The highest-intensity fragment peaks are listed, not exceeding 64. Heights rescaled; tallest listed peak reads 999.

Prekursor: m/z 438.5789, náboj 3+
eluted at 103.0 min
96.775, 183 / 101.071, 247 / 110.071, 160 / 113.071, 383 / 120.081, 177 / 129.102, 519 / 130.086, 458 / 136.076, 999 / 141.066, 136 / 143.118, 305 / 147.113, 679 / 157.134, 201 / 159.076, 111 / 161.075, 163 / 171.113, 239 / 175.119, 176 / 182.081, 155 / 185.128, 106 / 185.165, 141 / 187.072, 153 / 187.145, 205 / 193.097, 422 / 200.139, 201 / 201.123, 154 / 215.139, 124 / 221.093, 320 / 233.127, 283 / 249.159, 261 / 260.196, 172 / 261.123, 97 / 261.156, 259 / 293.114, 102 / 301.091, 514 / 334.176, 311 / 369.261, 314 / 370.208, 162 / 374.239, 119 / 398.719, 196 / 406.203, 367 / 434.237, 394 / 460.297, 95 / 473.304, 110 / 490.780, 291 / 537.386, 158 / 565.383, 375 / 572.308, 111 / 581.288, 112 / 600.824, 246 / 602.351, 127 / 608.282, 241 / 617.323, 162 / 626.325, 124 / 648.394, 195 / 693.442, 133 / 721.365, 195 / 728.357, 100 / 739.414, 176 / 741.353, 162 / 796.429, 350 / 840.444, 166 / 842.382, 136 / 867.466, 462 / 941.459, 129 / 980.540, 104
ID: LGYLAGHQDVIK (prob. 99%)
Calculated mass: 1312.7139 Da; Observed mass: 1312.715 Da; Residues the ladder does not order: D9-V10
Assignments:
mz,ion
101.071,immonium Q
110.071,immonium H
129.102,y1-H2O
130.086,y1-NH3
136.076,immonium Y
143.118,a2
147.113,y1
157.134,int LA-CO
171.113,b2
185.128,int LA
193.097,int GY-CO
221.093,int GY
260.196,y2
334.176,b3
370.208,y6 2+
398.719,y7 2+
434.237,y8 2+
490.780,y9 2+
572.308,y10 2+
600.824,y11 2+
602.351,y5
739.414,y6
796.429,y7
840.444,b8
867.466,y8
980.540,y9

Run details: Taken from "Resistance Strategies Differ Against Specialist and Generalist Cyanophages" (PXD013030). The sample: organism: Synechococcus; treatment: cyanophage infection. Enzymatic digestion was performed using trypsin. Instrument: Q Exactive, HCD.